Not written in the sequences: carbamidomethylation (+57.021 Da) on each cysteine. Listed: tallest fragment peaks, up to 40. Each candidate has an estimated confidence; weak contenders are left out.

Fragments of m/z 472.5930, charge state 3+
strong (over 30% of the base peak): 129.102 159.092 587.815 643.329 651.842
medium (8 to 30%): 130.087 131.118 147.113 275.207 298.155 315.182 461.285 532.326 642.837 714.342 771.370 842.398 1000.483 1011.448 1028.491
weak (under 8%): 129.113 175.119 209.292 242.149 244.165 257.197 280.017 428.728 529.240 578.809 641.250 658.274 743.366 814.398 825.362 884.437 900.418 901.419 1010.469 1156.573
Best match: IQERDELAWKK
Estimated probability: 99%
PTMs: none
Bonds covered: 7 of 10
Protein match: Alpha-2-macroglobulin receptor-associated protein (LRPAP1, P30533)
Peak identities:
129.102,y1-H2O
651.842,y10++
643.329,y10-NH3++
159.092,immonium W
587.815,y9++
147.113,y1
275.207,y2
771.370,b6
130.087,y1-NH3
642.837,y10-H2O++
532.326,y4
315.182,internal WK
461.285,y3
257.197,y2-H2O
743.366,a6
242.149,b2
578.809,y9-H2O++
884.437,b7
129.113,immonium R

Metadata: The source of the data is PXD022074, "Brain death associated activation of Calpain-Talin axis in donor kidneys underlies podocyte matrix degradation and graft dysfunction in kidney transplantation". Species: Homo sapiens. Experimental condition: run type: fraction series; material: kidney cortex biopsy, pooled; fraction: gel slice 15. Digestion enzyme: trypsin. The peptides were measured on Q Exactive HF.